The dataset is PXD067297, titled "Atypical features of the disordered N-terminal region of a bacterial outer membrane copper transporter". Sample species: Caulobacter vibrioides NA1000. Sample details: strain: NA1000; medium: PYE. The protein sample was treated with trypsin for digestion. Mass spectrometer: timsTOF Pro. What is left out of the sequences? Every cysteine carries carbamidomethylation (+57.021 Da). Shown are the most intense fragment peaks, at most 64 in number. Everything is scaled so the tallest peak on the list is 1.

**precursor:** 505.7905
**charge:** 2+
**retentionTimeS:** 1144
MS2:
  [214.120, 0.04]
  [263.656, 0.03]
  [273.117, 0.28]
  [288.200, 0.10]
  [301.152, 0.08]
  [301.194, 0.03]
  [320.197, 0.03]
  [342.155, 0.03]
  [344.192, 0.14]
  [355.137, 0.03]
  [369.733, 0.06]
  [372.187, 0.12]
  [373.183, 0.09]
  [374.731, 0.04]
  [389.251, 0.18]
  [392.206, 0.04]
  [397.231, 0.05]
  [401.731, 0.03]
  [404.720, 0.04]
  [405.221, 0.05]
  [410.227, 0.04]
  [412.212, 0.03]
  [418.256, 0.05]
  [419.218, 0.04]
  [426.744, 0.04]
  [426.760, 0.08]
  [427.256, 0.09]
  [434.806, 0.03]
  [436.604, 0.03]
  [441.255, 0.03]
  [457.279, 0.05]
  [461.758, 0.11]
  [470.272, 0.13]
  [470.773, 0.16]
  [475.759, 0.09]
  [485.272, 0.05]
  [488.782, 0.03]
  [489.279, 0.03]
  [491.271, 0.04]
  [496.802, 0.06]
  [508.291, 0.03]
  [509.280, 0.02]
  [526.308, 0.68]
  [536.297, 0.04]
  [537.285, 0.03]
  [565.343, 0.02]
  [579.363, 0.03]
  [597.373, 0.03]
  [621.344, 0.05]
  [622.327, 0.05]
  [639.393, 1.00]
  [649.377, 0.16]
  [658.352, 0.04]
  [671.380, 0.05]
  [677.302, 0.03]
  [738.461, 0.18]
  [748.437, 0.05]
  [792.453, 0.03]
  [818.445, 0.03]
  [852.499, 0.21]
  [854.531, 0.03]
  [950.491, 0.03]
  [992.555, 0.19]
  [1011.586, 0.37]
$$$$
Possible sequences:
- ASNVLHTLR (secure, 99%)
Calculated monoisotopic mass: 1009.5669 Da | Cleavages seen: 7 of 8 | Observed mass: 1009.566 Da | Order not fixed by the main ion series: L8-R9
Peak assignments:
639.393: y5
526.308: y4
273.117: b3
852.499: y7
738.461: y6
389.251: y3
344.192: a4
470.272: y8 2+
372.187: b4
461.758: y8-NH3 2+
288.200: y2
426.760: y7 2+
301.152: internal SNV
369.733: y6 2+
485.272: b5
622.327: b6
214.120: internal NV
410.227: b8-NH3 2+
263.656: y4 2+
320.197: y5 2+
508.291: y4-H2O
818.445: b8-H2O
509.280: y4-NH3